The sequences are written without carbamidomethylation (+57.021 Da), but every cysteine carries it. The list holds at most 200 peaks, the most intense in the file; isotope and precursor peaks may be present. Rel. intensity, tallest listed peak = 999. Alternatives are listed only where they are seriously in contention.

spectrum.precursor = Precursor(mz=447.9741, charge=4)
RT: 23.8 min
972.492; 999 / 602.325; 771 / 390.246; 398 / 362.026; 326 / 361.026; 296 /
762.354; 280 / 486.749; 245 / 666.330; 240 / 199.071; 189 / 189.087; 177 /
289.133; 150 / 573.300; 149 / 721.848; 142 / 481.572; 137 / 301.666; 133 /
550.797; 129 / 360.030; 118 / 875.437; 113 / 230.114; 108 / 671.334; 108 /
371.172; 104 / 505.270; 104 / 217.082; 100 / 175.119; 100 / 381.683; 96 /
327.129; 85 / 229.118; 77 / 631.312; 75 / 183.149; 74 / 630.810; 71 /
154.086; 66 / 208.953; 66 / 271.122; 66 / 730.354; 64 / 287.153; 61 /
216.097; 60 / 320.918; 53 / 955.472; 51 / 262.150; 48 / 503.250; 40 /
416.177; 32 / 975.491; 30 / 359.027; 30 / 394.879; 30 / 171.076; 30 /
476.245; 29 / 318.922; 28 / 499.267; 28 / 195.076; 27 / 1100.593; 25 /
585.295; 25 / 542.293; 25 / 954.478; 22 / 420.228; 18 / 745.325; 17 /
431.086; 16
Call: no peptide assigned
Observed mass: 1787.867 Da

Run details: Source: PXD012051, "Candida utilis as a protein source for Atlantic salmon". The sample analysed here came from Salmo salar. Sample conditions: material: blood plasma. Peptides were generated by digestion with trypsin. Instrument = Q Exactive.